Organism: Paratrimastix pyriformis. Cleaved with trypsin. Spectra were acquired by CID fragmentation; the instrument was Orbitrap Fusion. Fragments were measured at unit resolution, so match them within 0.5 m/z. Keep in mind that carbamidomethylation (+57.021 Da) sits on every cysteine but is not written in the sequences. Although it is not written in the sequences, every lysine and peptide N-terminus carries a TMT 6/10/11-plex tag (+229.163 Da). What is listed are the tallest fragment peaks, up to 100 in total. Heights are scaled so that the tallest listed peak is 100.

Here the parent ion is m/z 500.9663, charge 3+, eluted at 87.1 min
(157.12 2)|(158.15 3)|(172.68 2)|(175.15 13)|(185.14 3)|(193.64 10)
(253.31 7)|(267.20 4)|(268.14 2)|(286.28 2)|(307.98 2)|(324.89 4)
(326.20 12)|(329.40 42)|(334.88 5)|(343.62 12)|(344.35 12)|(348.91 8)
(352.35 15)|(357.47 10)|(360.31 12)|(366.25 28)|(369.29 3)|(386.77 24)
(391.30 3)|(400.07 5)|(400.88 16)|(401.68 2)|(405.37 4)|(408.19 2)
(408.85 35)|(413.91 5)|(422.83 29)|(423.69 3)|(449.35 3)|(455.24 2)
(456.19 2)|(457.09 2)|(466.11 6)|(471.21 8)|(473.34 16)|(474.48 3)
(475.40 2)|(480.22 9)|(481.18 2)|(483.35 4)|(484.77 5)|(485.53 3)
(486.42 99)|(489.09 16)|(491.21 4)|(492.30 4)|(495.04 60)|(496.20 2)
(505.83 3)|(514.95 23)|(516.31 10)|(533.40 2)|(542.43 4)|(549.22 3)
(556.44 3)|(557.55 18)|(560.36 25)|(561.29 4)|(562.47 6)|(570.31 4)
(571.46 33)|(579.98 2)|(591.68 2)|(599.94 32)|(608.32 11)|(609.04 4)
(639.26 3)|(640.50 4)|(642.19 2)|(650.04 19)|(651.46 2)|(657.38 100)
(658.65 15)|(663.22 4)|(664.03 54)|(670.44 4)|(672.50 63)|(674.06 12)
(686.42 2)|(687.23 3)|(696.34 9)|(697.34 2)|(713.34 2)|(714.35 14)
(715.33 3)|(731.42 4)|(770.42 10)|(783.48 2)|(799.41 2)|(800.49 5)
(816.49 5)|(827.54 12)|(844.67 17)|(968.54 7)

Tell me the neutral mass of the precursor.
Using (m/z − 1.00728) × 3, the mass is 1499.877 Da.

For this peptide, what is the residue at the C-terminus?
Arginine, symbol R.

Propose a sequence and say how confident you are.
RFPTLPSLGQR (prob. 99%)

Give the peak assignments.
157.12: y1-H2O; 158.15: y1-NH3; 175.15: y1; 193.64: b1(2+); 329.40: y6(2+); 360.31: y3; 366.25: b4(2+); 422.83: b5(2+); 471.21: b6(2+); 473.34: y4; 474.48: y4 iso1; 495.04: prec-H2O(3+); 514.95: b7(2+); 516.31: b2-NH3; 533.40: b2; 560.36: y5; 561.29: y5 iso1; 571.46: b8(2+); 599.94: b9(2+); 657.38: y6; 664.03: b10(2+); 731.42: b4; 770.42: y7; 827.54: b5-NH3; 844.67: b5; 968.54: y9

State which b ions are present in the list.
b1, b2, b4, b5, b6, b7, b8, b9 and b10.

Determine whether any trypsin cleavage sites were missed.
Missed sites: 1, after R1.

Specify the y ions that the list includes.
y1, y3, y4, y5, y6, y7 and y9.

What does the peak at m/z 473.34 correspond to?
m/z 473.34 is identified as y4, representing the last 4 residues (LGQR), charge 1+.